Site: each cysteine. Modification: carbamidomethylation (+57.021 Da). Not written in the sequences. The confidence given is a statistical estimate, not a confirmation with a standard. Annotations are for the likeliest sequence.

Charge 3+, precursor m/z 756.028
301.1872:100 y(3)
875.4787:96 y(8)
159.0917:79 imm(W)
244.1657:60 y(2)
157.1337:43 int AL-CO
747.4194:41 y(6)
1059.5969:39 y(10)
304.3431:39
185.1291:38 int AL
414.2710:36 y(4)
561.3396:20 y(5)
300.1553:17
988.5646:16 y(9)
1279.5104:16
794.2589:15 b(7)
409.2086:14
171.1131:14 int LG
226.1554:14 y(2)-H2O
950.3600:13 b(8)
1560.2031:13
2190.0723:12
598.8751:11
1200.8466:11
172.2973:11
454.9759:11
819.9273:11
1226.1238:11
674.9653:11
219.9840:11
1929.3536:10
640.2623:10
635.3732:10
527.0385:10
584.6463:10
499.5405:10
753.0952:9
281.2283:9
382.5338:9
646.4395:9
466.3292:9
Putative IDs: {"(-17.03)-QADEDHDRWAALGAWFLGPK": "confident, 99%"}
Neutral mass: 2265.062 Da

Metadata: The digestion used trypsin. Which instrument? Q Exactive.